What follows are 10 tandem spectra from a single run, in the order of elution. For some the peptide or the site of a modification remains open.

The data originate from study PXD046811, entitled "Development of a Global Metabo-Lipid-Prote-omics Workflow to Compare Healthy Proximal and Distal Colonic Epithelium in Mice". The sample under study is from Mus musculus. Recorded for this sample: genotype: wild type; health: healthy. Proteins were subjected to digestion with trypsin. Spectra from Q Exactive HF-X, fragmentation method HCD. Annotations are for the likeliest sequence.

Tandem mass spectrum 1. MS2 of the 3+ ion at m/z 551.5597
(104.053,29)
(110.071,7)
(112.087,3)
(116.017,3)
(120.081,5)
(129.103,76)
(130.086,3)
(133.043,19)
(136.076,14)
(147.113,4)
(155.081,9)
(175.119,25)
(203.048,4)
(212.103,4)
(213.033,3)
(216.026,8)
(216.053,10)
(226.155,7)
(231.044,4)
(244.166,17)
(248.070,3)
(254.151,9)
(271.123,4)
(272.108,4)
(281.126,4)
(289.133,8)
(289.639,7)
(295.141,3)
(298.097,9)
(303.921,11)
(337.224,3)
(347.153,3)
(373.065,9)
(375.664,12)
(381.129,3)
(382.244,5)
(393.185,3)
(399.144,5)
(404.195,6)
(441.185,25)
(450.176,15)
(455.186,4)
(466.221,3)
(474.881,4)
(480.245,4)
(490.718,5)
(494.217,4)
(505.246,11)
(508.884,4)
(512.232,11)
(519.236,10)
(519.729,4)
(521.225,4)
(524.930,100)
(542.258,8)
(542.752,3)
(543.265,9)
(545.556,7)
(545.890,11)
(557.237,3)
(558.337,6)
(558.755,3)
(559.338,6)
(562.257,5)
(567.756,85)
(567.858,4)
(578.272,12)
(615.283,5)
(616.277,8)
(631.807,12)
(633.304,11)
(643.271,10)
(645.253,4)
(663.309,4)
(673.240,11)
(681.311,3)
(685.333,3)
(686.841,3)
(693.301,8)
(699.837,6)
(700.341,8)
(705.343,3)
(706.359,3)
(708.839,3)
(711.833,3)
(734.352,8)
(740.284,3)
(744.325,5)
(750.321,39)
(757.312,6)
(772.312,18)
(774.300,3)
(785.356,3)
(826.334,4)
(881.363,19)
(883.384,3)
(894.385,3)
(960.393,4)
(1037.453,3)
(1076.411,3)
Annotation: y1 +R at 175.119 | y3 +C[Carbamidomethyl]D at 450.176 | y4 +K at 578.272 | y4(2+) at 289.639 | y5 +D at 693.301 | y5(2+) at 347.153 | y6 +G at 750.321 | y6(2+) at 375.664 | y7 +M at 881.363 | y7(2+) at 441.185 | y8(2+) +V at 490.718 | y9 +G at 1037.453 | y10(2+) +P at 567.756 | y11(2+) +K at 631.807 | y12(3+) +C[Carbamidomethyl] at 474.881 | b2 +C[Pyro-carbamidomethyl]S at 231.044 | b6 at 673.240 | b7 +V at 772.312 | y4-17(2+) at 281.126 | y10-18(2+) at 558.755 | b2-18 at 213.033 | b3-18 at 373.065 | a1 at 116.017 | a2 at 203.048 | a6 at 645.253 | p-18(3+) at 545.556 | p-17(3+) at 545.890 | int. PG at 155.081 | int. KP at 226.155 | int. SC[Carbamidomethyl] at 248.070 | int. PGV at 254.151 | int. C[Carbamidomethyl]K at 289.133 | int. KPGV at 382.244 | int. PGVMGD at 557.237 | imm M at 104.053 | imm R-17 at 112.087 | imm C(cam) at 133.043
Candidate sequences:
1. C[Pyro-carbamidomethyl]SC[Carbamidomethyl]KPGVMGDKC[Carbamidomethyl]DR	favoured

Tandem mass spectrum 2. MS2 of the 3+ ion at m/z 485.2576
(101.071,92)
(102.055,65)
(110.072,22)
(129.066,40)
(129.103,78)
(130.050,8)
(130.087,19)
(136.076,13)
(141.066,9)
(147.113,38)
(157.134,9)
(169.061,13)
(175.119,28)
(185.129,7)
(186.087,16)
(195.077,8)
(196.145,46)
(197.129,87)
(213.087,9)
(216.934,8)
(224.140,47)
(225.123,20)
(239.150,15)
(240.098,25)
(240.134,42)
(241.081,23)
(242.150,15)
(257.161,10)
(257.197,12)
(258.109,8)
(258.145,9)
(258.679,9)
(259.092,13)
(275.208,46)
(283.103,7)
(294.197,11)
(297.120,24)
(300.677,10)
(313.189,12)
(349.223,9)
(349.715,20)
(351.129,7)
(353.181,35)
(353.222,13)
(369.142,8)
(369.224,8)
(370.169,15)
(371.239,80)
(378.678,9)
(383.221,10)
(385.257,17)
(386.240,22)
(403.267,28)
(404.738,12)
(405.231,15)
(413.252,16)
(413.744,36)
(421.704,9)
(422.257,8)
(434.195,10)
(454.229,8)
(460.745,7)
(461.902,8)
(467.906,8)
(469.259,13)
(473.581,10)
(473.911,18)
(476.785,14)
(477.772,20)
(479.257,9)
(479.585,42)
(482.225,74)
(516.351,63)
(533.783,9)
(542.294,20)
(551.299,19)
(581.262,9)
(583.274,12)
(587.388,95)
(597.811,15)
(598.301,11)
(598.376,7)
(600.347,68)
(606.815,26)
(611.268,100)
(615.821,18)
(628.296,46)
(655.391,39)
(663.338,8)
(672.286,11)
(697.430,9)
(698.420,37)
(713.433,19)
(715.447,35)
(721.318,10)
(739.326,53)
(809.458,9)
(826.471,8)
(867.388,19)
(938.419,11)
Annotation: y1 +K at 147.113 | y2 +K at 275.208 | y3 +Q at 403.267 | y4 +L at 516.351 | y4(2+) at 258.679 | y5 +A at 587.388 | y5(2+) at 294.197 | y6 +Q at 715.447 | y7(2+) +Q at 422.257 | y8(2+) +E[Dehydrated] at 477.772 | y9(2+) +E at 542.294 | y10(2+) +E at 606.815 | b2 +QL at 242.150 | b5 +EEE[Dehydrated] at 611.268 | b6 +Q at 739.326 | b7 +Q at 867.388 | b8 +A at 938.419 | y1-18 at 129.103 | y1-17 at 130.087 | y2-18 at 257.197 | y3-18 at 385.257 | y3-17 at 386.240 | y6-17 at 698.420 | y6-17(2+) at 349.715 | y7-17(2+) at 413.744 | y8-17(2+) at 469.259 | y9-17(2+) at 533.783 | y10-18(2+) at 597.811 | y10-17(2+) at 598.301 | b2-18 at 224.140 | b2-17 at 225.123 | b3-18 at 353.181 | b4-18 at 482.225 | b6-18 at 721.318 | a1 at 101.071 | a5 at 583.274 | p-18(3+) at 479.257 | p-17(3+) at 479.585 | int. AL-28 at 157.134 | int. AL at 185.129 | int. EE[Dehydrated]-28 at 213.087 | int. E[Dehydrated]Q at 240.098 | int. EE[Dehydrated] at 241.081 | int. QK at 257.161 | int. EE at 259.092 | int. QAL at 313.189 | int. EE[Dehydrated]Q-18 at 351.129 | int. EE[Dehydrated]Q at 369.142 | imm E at 102.055
Candidate sequences:
1. QLEEE[Dehydrated]QQALQKK	favoured

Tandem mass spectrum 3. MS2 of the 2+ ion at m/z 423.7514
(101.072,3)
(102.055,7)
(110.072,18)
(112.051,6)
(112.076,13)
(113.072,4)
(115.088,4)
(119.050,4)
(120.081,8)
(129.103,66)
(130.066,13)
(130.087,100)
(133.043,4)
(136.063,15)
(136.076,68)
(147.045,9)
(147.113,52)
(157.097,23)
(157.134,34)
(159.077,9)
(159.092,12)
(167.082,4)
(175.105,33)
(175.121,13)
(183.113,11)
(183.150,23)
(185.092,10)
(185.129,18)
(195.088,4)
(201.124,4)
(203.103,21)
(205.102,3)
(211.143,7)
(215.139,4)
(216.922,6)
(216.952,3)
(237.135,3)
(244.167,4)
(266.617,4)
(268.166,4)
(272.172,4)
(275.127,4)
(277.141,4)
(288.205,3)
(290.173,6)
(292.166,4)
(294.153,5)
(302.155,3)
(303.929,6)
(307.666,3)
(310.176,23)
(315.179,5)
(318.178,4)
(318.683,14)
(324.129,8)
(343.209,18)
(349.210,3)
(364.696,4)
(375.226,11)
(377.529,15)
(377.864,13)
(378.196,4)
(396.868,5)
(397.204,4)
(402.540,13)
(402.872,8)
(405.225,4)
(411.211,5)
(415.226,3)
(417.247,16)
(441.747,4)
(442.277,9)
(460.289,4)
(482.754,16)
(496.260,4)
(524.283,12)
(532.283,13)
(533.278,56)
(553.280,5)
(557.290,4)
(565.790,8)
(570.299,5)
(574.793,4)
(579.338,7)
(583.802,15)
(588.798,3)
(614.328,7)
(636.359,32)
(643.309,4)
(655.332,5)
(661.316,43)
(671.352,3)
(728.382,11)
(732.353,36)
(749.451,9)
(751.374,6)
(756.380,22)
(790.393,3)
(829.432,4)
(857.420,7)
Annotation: y1 +R at 175.121 | y3 +PA at 343.209 | y4 +V at 442.277 | y5 +H at 579.338 | y5(2+) at 290.173 | y6 +G at 636.359 | y6(2+) at 318.683 | y7(2+) +L at 375.226 | b2 +PL at 211.143 | b3 +G at 268.166 | b4 +H at 405.225 | a2 at 183.150 | imm H at 110.072
Candidate sequences:
1. PLGHVPAR	favoured

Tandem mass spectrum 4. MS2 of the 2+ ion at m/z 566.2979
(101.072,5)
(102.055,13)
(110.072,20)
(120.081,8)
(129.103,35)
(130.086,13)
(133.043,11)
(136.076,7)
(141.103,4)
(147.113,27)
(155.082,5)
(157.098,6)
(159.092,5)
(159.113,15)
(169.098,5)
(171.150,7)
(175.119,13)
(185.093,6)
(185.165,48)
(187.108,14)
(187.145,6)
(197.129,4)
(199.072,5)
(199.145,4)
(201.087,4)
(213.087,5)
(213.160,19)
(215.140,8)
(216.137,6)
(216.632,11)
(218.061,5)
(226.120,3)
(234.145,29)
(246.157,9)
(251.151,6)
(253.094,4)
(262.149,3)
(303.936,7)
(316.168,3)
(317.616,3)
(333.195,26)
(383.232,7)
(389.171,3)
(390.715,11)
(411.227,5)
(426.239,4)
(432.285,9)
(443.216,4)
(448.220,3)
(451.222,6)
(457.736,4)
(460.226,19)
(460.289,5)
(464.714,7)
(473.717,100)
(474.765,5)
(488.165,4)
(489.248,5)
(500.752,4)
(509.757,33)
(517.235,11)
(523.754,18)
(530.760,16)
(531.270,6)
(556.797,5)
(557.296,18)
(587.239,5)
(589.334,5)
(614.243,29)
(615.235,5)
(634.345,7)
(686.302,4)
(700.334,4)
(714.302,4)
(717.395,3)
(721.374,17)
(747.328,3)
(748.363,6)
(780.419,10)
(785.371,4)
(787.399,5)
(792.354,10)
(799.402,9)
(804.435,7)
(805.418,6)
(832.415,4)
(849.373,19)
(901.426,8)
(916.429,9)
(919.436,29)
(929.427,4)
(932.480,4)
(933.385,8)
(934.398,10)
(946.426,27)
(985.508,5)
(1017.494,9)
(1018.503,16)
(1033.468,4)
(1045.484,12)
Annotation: y1 +K at 147.113 | y2 +S at 234.145 | y4 +VV at 432.285 | y6 +SD at 634.345 | y7 +S at 721.374 | y8 +E[Dehydrated] at 832.415 | y9 +S at 919.436 | y9(2+) at 460.226 | y10 +V at 1018.503 | y10(2+) at 509.757 | b2 +LV at 213.160 | b4 +SE[Dehydrated] at 411.227 | y1-18 at 129.103 | y1-17 at 130.086 | y2-18 at 216.137 | y9-18 at 901.426 | y9-18(2+) at 451.222 | y10-18(2+) at 500.752 | a2 at 185.165 | a4 at 383.232 | p-18(2+) at 557.296
Candidate sequences:
1. LVSE[Dehydrated]SSDVVSK	uncertain
2. LVS[Dehydrated]ESSDVVSK	outside chance
Protein match: Keratin, type II cytoskeletal 8 (Krt8, P11679); Location: 480-490

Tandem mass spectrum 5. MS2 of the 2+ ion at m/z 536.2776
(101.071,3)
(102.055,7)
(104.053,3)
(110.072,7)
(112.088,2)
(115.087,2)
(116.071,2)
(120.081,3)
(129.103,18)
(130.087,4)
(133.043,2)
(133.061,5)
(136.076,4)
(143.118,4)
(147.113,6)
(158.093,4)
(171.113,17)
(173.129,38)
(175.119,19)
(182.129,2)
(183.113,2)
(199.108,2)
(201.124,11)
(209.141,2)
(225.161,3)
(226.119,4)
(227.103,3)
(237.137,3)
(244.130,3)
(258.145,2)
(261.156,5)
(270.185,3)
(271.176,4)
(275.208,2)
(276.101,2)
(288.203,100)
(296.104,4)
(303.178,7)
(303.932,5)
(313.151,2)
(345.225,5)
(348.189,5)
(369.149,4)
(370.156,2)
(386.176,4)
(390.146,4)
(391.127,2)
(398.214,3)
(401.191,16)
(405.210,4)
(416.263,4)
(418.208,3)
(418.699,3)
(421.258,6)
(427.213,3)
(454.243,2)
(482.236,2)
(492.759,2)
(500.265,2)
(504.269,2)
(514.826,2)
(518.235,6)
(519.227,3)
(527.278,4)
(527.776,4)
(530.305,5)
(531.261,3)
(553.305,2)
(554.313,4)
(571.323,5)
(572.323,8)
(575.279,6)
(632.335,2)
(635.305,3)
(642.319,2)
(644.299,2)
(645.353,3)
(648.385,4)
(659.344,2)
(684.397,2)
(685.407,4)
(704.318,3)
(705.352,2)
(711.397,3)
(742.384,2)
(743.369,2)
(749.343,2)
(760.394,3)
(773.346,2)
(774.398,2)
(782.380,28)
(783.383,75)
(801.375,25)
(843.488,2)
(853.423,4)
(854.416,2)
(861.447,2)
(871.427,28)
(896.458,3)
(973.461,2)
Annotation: y1 +R at 175.119 | y2 +L at 288.203 | y3 +G at 345.225 | y4 +A at 416.263 | y5 +N at 530.305 | y6 +E at 659.344 | y7 +T at 760.394 | y8 +E[Dehydrated] at 871.427 | y9(2+) +L at 492.759 | b2 +SL at 201.124 | y1-17 at 158.093 | y2-17 at 271.176 | y6-17 at 642.319 | y7-18 at 742.384 | y7-17 at 743.369 | y8-18 at 853.423 | y8-18(2+) at 427.213 | b2-18 at 183.113 | a2 at 173.129 | imm E at 102.055 | imm R-17 at 112.088
Candidate sequences:
1. SLE[Dehydrated]TENAGLR	probable
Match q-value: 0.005; Protein match: Prelamin-A/C (Lmna, P48678); Location: 51-60

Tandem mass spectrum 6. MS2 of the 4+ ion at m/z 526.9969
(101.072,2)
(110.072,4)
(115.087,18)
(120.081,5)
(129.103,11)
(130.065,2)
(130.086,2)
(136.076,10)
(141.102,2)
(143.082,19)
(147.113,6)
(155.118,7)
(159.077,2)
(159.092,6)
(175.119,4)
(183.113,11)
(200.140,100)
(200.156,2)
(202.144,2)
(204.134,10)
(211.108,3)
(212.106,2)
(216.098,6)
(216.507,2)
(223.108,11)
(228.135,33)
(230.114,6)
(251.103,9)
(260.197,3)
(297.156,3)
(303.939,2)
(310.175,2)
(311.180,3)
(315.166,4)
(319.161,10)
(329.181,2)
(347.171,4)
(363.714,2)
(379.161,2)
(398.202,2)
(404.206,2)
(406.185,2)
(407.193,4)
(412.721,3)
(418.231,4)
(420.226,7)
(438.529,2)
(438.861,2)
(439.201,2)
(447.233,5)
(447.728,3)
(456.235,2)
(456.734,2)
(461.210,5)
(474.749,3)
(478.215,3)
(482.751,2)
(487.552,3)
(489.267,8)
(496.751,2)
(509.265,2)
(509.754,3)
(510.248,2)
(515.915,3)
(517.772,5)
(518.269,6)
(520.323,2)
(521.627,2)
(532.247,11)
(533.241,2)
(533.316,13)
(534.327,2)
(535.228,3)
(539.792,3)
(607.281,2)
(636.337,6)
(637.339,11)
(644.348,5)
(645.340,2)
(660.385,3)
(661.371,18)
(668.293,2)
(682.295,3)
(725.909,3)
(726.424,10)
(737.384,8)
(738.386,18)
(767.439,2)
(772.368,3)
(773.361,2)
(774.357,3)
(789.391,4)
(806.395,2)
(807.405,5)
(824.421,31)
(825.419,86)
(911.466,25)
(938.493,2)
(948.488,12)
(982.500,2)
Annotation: y1 +R at 175.119 | y3 +GD at 347.171 | y4 +N at 461.210 | y5 +A at 532.247 | y6 +I at 645.340 | b4 at 406.185 | b5 +E at 535.228 | b11(2+) at 682.295 | b12(3+) +P at 487.552 | imm H at 110.072 | imm F at 120.081 | imm W at 159.092
Candidate sequences:
1. HNGPEN[Deamidated]WHKDFPIANGDR	outside chance
2. HN[Deamidated]GPENWHKDFPIANGDR	outside chance

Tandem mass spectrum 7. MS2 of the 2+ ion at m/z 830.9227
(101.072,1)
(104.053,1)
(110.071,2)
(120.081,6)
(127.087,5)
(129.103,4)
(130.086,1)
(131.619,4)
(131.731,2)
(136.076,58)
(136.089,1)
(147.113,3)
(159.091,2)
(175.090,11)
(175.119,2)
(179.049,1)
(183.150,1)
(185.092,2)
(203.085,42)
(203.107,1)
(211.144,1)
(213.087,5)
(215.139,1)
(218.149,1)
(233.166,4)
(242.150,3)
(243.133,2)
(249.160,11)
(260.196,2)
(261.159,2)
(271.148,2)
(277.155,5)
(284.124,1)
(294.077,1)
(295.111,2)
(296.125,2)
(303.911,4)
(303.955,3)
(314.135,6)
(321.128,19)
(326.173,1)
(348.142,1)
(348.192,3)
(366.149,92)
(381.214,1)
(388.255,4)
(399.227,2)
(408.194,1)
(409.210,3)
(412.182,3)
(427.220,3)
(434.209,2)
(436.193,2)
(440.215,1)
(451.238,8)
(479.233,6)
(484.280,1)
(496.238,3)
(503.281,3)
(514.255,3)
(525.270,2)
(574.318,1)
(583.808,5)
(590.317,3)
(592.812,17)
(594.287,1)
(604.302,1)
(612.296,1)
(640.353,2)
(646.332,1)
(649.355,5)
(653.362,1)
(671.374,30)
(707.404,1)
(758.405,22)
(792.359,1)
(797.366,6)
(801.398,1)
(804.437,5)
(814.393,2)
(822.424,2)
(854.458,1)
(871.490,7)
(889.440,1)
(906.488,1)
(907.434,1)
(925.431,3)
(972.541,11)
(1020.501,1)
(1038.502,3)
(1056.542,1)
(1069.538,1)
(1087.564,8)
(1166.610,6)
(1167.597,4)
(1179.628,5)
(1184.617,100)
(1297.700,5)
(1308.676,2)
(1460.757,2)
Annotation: no assignments
Candidate sequences: not identified

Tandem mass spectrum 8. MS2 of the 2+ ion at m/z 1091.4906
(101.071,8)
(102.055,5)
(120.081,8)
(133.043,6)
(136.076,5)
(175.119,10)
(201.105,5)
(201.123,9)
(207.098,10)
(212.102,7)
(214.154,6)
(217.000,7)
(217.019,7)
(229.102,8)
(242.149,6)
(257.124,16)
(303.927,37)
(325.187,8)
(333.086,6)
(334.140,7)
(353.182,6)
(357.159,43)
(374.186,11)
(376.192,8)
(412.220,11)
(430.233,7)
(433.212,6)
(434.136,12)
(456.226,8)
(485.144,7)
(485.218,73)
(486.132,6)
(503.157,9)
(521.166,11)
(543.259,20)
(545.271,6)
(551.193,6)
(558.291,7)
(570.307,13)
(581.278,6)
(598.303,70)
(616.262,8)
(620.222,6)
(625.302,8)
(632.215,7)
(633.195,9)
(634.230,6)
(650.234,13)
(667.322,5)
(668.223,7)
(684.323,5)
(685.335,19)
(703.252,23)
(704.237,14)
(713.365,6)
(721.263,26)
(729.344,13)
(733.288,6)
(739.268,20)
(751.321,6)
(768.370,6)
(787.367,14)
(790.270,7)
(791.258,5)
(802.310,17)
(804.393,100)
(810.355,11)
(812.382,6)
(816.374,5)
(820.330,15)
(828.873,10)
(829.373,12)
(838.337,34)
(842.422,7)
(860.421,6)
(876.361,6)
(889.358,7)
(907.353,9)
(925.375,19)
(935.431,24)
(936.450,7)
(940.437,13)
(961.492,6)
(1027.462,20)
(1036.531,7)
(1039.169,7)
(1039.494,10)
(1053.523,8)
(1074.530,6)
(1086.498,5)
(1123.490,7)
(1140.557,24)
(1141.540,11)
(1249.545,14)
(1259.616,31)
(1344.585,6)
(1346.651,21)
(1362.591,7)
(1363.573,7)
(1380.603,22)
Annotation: y1 +T[Dehydrated] at 102.055 | y4 +QIS at 430.233 | y5 +Q at 558.291 | b5 at 521.166 | b6 +F at 668.223 | b7 +A at 739.268 | b8 +V at 838.337 | b9 +S at 925.375 | b12 +PNL at 1249.545 | b13 +M at 1380.603 | y4-18 at 412.220 | b5-18 at 503.157 | b6-18 at 650.234 | b7-18 at 721.263 | b8-18 at 820.330 | b9-18 at 907.353 | b13-18 at 1362.591 | b13-17 at 1363.573 | imm Q at 101.071 | imm F at 120.081 | imm C(cam) at 133.043
Candidate sequences:
1. STGC[Carbamidomethyl]DFAVSPNLMPM[Oxidation]QQIST[Dehydrated]	outside chance
2. STGC[Carbamidomethyl]DFAVSPNLMP[Oxidation]MQQIST[Dehydrated]	outside chance
3. STGC[Carbamidomethyl]DFAVSPNLMPM[Oxidation]QQIS[Dehydrated]T	outside chance
4. STGC[Carbamidomethyl]DFAVSPNLM[Oxidation]PMQQIST[Dehydrated]	outside chance

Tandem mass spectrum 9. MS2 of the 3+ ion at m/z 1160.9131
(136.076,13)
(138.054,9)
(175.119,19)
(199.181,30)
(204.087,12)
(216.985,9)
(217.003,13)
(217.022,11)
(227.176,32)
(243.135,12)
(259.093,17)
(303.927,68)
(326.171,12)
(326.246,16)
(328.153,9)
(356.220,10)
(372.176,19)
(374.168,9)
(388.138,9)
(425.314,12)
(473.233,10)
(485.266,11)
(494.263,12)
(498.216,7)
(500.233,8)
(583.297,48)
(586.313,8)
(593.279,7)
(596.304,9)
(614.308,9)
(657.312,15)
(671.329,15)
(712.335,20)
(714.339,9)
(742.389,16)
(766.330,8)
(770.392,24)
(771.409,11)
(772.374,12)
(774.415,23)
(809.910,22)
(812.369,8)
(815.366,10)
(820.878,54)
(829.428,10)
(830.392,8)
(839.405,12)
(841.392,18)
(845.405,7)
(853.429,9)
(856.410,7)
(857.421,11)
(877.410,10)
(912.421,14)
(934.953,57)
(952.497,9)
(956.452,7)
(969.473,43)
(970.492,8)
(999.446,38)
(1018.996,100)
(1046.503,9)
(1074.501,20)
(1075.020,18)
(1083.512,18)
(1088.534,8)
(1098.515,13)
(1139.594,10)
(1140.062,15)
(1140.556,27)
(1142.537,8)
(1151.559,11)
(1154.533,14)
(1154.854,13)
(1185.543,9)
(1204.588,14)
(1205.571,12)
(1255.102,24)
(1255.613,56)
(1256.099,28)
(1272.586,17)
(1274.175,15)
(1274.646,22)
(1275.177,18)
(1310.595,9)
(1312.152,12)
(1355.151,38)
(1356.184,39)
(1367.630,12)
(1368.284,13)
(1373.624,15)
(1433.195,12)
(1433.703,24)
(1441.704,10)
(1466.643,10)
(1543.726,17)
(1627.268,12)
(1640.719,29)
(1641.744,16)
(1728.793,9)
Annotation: y1 +R at 175.119 | y5 at 583.297 | y6 +E at 712.335 | y7 +E at 841.392 | y8 +A at 912.421 | y9 +S at 999.446 | y9(2+) at 500.233 | y10 +V at 1098.515 | y11 +S at 1185.543 | y11(2+) at 593.279 | y12 +S at 1272.586 | y13 +T at 1373.624 | y15 +GL at 1543.726 | y15(2+) at 772.374 | y18(2+) +PLD at 934.953 | y20(2+) +PA at 1018.996 | y21(2+) +E at 1083.512 | y22(2+) +L at 1140.062 | y23(2+) +E at 1204.588 | y24(2+) +T at 1255.102 | y26(2+) +SL at 1355.151 | y28(2+) +GV at 1433.195 | b2 +LL at 227.176 | b3 +E at 356.220 | b4 +E at 485.266 | b5 +E at 614.308 | b6 +G at 671.329 | b7 +V at 770.392 | b8 +S at 857.421 | b9 +L at 970.492 | y16-18 at 1640.719 | y16-17 at 1641.744 | y16-18(2+) at 820.878 | y17-18(2+) at 877.410 | y21-18(2+) at 1074.501 | y21-17(2+) at 1075.020 | b5-18 at 596.304 | b8-18 at 839.405 | b9-18 at 952.497 | a2 at 199.181 | a8 at 829.428 | int. LE at 243.135 | int. EE at 259.093 | int. PLD at 326.171 | int. LEE at 372.176 | int. EEE at 388.138 | int. PAPLD at 494.263 | y22(2+) iso1 at 1140.556 | y24(2+) iso1 at 1255.613 | y28(2+) iso1 at 1433.703
Candidate sequences:
1. LLEEEGVSLTELEPAPLDGLTSSVSAEEPSSHR via the M+2 peak	secure
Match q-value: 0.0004; Protein match: Cytosolic iron-sulfur assembly component 3 (Ciao3, Q7TMW6); Location: 280-312

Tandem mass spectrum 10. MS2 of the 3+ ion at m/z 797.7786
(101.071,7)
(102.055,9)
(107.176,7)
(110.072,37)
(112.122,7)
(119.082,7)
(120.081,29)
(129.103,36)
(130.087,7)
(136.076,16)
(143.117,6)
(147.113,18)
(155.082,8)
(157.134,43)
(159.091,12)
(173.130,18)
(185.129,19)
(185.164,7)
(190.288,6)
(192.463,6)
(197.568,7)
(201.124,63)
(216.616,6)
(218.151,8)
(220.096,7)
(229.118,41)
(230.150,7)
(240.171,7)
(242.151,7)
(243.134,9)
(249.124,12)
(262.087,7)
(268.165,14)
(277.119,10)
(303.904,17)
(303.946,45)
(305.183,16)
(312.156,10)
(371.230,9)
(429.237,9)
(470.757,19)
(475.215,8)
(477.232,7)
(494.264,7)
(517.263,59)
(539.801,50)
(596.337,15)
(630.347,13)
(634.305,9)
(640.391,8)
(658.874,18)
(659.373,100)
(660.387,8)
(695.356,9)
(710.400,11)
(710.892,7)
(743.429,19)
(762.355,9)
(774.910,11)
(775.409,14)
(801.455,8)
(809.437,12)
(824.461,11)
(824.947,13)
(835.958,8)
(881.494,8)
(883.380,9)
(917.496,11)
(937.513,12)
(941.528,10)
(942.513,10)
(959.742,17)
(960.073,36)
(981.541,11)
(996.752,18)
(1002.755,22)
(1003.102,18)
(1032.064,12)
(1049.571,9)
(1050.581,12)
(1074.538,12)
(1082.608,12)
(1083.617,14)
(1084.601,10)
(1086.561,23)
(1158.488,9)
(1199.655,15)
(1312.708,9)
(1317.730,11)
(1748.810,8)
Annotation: y1 +K at 147.113 | y2 +A at 218.151 | y3 +S at 305.183 | y5 +PD at 517.263 | y6 +I at 630.347 | y7 +L at 743.429 | y10 +DEV at 1086.561 | y11 +I at 1199.655 | y17(2+) at 917.496 | y18(2+) +K at 981.541 | y19(2+) +T at 1032.064 | b2 +DI at 229.118 | b4 +VT at 429.237 | b9 at 941.528 | b10(2+) +H at 539.801 | b11(2+) +L at 596.337 | b13(2+) +ID at 710.400 | b14(2+) +E at 774.910 | b15(2+) +V at 824.461 | y1-18 at 129.103 | y1-17 at 130.087 | a2 at 201.124 | imm E at 102.055 | imm H at 110.072 | b14(2+) iso1 at 775.409
Candidate sequences:
1. DIVTKN[Deamidated]GVIHLIDEVLIPDSAK via the M+1 peak	probable
Protein match: Periostin (Postn, Q62009); Location: 352-373